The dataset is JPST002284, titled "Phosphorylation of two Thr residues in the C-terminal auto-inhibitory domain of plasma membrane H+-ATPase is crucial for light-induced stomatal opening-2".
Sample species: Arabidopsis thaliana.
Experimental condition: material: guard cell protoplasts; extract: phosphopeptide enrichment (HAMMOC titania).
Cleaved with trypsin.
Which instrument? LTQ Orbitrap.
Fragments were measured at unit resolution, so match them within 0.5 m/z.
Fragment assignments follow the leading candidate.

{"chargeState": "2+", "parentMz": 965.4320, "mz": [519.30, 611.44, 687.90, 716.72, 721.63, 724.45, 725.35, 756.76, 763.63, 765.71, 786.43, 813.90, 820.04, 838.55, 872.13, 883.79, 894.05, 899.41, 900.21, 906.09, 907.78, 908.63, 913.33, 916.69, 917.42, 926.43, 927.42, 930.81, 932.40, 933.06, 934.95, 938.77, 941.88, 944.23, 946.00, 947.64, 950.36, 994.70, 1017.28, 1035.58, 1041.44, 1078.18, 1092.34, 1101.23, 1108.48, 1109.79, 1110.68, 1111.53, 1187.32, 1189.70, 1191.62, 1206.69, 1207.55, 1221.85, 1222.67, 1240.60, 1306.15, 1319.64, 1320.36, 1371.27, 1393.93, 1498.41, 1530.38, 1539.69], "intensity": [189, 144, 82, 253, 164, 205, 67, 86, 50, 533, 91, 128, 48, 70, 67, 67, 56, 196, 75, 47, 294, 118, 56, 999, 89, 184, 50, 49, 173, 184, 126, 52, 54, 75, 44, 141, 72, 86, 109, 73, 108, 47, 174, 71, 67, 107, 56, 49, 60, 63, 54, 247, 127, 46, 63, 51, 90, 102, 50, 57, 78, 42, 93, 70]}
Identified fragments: 519.30 [y5+], 721.63 [y7+ +SD], 1035.58 [y9+ +S[Phospho]F], 1092.34 [y10+ +G], 1206.69 [y11+ +N], 1319.64 [y12+ +L], 765.71 [y14++ +PL], 611.44 [b6+], 724.45 [b7+ +L], 838.55 [b8+ +N], 994.70 [y10-H3PO4+], 1108.48 [y11-H3PO4+], 1191.62 [b11-H2O+], 716.72 [y14-H3PO4++ or y13++], 916.69 [precursor-H3PO4++], 725.35 [b7+ 13C], 1207.55 [y11+ 13C]
Possible peptides:
- GIDDPLLNGS[Phospho]FSDSGVTR | 80%
- GIDDPLLNGSFS[Phospho]DSGVTR | 15%